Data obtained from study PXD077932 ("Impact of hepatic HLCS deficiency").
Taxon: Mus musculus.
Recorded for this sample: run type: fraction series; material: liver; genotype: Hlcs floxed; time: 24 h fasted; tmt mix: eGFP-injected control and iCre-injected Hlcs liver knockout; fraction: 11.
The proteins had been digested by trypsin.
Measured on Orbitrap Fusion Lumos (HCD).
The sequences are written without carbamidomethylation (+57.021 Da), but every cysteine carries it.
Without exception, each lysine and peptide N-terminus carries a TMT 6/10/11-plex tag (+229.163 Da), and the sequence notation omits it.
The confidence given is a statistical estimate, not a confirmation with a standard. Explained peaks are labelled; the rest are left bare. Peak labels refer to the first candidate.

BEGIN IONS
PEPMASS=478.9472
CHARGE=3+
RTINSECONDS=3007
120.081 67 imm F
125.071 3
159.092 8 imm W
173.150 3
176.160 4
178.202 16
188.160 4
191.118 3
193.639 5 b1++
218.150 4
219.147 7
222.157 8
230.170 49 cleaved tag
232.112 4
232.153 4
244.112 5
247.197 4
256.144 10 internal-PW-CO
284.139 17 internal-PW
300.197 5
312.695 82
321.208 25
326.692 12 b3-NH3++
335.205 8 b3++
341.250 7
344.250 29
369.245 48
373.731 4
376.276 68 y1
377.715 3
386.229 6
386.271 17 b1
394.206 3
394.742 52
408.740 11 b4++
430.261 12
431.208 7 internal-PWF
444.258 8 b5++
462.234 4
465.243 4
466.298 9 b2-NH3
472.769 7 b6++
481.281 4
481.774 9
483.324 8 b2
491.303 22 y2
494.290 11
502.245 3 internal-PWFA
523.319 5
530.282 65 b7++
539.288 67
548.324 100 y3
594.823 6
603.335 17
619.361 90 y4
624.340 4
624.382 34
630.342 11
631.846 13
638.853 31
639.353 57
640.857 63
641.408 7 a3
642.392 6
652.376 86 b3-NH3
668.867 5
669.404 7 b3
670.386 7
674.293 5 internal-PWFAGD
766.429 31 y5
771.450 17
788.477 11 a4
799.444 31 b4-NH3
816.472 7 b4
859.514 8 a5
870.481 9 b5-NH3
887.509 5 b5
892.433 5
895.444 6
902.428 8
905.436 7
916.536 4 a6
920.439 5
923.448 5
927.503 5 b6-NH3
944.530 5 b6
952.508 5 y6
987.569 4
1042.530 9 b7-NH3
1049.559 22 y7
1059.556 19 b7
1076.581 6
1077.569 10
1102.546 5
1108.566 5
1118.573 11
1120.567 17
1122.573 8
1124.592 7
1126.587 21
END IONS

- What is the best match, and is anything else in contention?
  - RPWFAGDK (99%)

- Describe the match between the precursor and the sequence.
  Calc. m/z 478.9468, error +0.9 ppm.